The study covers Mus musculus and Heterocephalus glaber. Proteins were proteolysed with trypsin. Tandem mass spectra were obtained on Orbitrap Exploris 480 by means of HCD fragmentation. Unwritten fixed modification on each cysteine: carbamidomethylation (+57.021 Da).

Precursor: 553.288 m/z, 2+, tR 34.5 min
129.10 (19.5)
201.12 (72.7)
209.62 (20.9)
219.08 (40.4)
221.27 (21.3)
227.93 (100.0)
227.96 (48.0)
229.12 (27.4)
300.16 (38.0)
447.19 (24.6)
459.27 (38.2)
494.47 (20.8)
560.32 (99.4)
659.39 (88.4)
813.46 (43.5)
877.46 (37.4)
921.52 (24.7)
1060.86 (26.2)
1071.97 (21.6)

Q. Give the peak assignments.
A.
* 459.27 = y5
* 560.32 = y6 +T
* 659.39 = y7 +V
* 877.46 = y9 +AM(+15.99)
* 229.12 = b2 +DI
* 300.16 = b3 +A
* 447.19 = b4 +M(+15.99)
* 813.46 = y9-CH4SO
* 201.12 = a2
* 219.08 = internal AM(+15.99)

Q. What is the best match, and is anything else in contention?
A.
* DIAM(+15.99)VTGGLGR, near certain, 99%

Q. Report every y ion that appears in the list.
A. y5, y6, y7 and y9.

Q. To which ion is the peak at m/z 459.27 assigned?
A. m/z 459.27, ion y5, the last 5 residues (GGLGR), charge 1+.

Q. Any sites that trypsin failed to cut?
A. No missed cleavages.